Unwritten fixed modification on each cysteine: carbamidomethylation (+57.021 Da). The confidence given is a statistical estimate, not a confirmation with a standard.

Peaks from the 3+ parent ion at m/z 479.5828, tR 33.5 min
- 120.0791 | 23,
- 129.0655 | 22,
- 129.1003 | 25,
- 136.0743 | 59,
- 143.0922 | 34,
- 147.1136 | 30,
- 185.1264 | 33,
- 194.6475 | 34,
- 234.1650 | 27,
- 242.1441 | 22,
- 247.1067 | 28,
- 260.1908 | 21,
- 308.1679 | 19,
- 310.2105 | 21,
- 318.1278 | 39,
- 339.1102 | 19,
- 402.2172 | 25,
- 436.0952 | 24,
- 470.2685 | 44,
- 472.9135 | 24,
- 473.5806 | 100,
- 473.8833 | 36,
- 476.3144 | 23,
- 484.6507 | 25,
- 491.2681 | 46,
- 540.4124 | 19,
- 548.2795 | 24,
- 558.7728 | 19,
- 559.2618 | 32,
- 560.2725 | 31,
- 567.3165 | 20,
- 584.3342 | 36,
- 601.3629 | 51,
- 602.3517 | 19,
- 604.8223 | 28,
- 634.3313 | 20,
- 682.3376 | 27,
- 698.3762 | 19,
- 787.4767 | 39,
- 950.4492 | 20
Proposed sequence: WMIQYNNLNLK
How sure: 90%
Modifications: none
Chemical formula: C66H101N17O17S
Calculated mass: 1435.7282 Da
Precursor mass error: -1.1 ppm
Explained intensity: 30%
Organism: Homo sapiens
Order not shown by the fragments: W1-M2, I3-Q4, Y5-N6, N7-L10
Fragment annotation: y1 = 147.1136; y5 = 601.3629; b2 = 318.1278; b4 = 559.2618; y5-NH3 = 584.3342; y6-NH3 = 698.3762; p-H2O 3+ = 473.5806; Imm-Y = 136.0743

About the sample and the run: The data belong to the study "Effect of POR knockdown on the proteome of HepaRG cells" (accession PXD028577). The sample is from Homo sapiens. Proteomic effects of CRISPR/Cas9-mediated POR knockdown in the human hepatic cell line HepaRG were studied. Two independent POR knockdown lines were compared with a vector control line using label-free LC-MS/MS, with three biological replicates each. Recorded for this sample: strain: HepaRG; material: differentiated HepaRG cells. The proteins had been digested by trypsin. Measurements were performed with 6550 iFunnel Q-TOF LC/MS as the instrument.